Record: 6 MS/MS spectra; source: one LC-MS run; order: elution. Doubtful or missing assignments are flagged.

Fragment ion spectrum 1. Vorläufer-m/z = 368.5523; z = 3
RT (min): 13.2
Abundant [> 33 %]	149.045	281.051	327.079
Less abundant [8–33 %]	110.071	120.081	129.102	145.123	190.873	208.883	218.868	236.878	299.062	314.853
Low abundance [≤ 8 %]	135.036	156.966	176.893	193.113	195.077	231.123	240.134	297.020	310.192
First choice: no reliable match

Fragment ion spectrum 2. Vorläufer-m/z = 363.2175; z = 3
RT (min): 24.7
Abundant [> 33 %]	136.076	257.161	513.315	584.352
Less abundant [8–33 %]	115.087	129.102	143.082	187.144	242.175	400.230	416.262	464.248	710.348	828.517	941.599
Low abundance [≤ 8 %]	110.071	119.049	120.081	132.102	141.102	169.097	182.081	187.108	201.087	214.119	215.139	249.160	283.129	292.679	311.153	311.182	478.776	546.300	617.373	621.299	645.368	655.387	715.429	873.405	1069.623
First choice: [Acetyl]-MLLLARCLL, 0.70
Annotated peaks: y1 at 132.102, b3 at 400.230, b8++ at 478.776, b4 at 513.315, b5 at 584.352

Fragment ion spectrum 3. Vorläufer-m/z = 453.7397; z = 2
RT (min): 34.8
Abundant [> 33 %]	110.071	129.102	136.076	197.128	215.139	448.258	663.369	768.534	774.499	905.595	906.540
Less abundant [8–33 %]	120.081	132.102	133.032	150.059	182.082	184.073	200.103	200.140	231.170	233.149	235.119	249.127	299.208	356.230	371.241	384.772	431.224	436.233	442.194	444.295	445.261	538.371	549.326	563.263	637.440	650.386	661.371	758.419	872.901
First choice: SGTNVAKVM, 0.90
Calculated monoisotopic mass: 905.4641 Da
Source protein: Apolipoprotein L2 (APOL2, Q9BQE5)
Order not fixed by the main ion series: S1-T3, N4-V5, A6-K7
Annotated peaks: y1 at 150.059, y2 at 249.127, y4-NH3 at 431.224, b5-NH3 at 442.194, y4 at 448.258, y6 at 661.371

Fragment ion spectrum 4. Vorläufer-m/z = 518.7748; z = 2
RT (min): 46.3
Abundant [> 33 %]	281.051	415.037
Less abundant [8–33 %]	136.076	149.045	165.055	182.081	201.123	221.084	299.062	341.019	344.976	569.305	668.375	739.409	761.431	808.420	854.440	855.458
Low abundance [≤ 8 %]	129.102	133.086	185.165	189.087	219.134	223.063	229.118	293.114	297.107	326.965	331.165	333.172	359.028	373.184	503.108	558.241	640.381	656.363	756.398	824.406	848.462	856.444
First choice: TSSPNRLVY, 0.85
Calculated monoisotopic mass: 1035.5349 Da
Source protein: E3 ubiquitin-protein ligase HERC2 (HERC2, O95714)
Order not fixed by the main ion series: T1-S2, P4-L7
Annotated peaks: imm Y at 136.076, y1 at 182.081, b2 at 189.087, b7 at 756.398, y6 at 761.431, y7 at 848.462

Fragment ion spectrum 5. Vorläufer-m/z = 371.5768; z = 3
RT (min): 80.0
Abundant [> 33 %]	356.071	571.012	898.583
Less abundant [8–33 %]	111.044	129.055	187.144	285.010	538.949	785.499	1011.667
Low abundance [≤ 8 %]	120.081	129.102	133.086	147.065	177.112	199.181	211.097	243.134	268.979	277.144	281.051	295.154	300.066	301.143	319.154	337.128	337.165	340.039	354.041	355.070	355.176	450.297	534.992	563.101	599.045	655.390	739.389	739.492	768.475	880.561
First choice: none found

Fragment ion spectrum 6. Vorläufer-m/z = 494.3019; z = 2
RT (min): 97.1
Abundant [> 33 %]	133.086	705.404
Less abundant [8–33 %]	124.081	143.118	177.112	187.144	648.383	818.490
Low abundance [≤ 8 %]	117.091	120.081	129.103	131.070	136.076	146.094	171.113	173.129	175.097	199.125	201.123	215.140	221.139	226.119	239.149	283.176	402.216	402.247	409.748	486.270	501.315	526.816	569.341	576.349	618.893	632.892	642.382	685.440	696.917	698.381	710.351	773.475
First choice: not identified

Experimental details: Sampled organism(s): Homo sapiens. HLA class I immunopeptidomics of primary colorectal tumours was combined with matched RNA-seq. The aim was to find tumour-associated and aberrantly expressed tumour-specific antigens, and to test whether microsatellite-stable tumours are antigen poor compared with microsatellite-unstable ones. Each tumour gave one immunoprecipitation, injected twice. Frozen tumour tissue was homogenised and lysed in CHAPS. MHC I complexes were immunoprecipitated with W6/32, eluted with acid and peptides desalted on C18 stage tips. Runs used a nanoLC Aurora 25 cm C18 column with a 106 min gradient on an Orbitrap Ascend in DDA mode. Experimental condition: material: primary tumor tissue (colon); clinical group: colorectal signet ring cell carcinoma; extract: HLA class I peptides (W6/32 immunoprecipitation). The spectra come from peptides that were not subjected to protease digestion. Instrument of acquisition: Orbitrap Ascend.